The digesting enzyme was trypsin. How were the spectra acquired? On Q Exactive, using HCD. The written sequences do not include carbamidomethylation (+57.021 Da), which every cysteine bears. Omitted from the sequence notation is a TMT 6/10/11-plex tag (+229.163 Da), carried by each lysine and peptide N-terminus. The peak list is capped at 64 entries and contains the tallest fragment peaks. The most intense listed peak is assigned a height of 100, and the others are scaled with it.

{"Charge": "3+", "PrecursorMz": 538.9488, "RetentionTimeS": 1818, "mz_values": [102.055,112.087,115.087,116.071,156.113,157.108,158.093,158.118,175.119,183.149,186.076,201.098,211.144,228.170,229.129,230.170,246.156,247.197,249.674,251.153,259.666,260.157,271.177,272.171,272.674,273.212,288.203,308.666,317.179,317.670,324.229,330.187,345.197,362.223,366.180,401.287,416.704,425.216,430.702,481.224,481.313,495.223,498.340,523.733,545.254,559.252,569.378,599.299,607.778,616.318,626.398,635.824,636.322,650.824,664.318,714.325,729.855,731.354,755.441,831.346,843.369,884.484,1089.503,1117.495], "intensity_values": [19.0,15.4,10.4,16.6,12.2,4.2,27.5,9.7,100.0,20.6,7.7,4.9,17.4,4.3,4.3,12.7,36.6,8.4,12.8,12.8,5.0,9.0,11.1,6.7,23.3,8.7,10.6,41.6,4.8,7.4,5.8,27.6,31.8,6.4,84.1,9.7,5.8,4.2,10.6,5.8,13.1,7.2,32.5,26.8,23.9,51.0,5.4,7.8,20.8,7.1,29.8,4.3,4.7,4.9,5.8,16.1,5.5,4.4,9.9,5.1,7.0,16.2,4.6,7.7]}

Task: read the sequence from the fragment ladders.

At charge 3+, a precursor m/z of 538.9488 gives a neutral mass of 1613.825 Da.

y ions in order from the C-terminus, measured from water plus a proton (19.018):
y1 175.119: +156.101 = R
y2 288.203: +113.084 = L/I
y3 401.287: +113.084 = L/I
y4 498.340: +97.053 = P
y5 569.378: +71.038 = A
y6 626.398: +57.020 = G
y7 755.441: +129.043 = E
y8 884.484: +129.043 = E
From the last y ion to the whole peptide (MH+): 730.35 = a gap that this step does not resolve

b fragments, read from the N-terminus, starting with one proton (1.007):
b1 345.197: +344.190 = D with the terminal +229.16
b? 731.354: +386.157 = a gap that this step does not resolve
b? 1117.495: +386.141 = a gap that this step does not resolve

Together the steps give D[386.157 Da]EEGAPLLR, with each open stretch written as its mass. Any L could be I.

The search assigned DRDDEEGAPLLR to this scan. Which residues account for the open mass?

386.157 = RDD (calculated 386.155)
Peptide mass: 1613.821 Da (calculated).

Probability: 0.99
Annotation:
mz,ion
175.119,y1+
366.180,b4++
559.252,b8++
308.666,b3++
498.340,y4+
345.197,b1+
626.398,y6+
158.093,y1-NH3+
523.733,b7++
607.778,b9++
183.149,internal PL-CO
102.055,Imm-E
211.144,internal PL
884.484,y8+
714.325,b4-NH3+
112.087,Imm-R-NH3
481.313,y4-NH3+
249.674,y4++
251.153,b2++
230.170,tag ion
271.177,y2-NH3+
288.203,y2+
430.702,b5++
755.441,y7+
401.287,y3+
599.299,b3-NH3+
1117.495,b8+
495.223,b6++
843.369,b5-NH3+
664.318,b10++
324.229,internal PLL
569.378,y5+
636.322,y11++ M+1
1089.503,a8+
731.354,b4+
635.824,y11++
157.108,y1-H2O+